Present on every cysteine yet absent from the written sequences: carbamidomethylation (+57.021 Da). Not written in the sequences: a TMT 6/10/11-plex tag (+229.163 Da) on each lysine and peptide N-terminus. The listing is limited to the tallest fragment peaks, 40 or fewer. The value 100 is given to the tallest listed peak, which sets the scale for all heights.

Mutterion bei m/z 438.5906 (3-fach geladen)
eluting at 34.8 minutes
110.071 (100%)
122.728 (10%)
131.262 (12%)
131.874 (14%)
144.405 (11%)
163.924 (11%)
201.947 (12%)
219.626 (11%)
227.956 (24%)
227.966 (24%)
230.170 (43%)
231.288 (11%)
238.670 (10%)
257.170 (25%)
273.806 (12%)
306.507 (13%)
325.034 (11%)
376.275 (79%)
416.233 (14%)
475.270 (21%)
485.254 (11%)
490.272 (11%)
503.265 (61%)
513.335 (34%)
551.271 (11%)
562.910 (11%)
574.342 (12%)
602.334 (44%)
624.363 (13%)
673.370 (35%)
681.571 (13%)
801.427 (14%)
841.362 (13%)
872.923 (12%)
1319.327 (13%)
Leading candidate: ADSVAQHK
Conf.: 99%
Modified residues: only the fixed ones; Precursor mass error: -0.4 ppm; Intensity explained: 65%; Cleavages seen: 6 of 7; From protein: NADH dehydrogenase (Ubiquinone) 13 kDa B subunit (ND-13B, Q9VTB4); Measured neutral mass: 1312.750 Da; Order taken from the database: A1-D2
Fragment matches: 376.28 [y1], 513.34 [y2], 257.17 [y2^2], 416.23 [b2], 503.27 [b3], 602.33 [b4], 673.37 [b5], 801.43 [b6], 624.36 [y3-NH3], 485.25 [b3-H2O], 475.27 [a3], 574.34 [a4], 110.07 [imm(H)], 230.17 [whole tag]

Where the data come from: Taxon: Drosophila melanogaster. Conditions of this sample: material: embryos; time: 18-24 h after egg laying; extract: anti-HA immunoprecipitation; mixed conditions: BRWD3-HA IP and Oregon-R control IP, 3 replicates each. Proteolytic enzyme: trypsin. The instrument was Orbitrap Fusion, and the fragmentation method was HCD.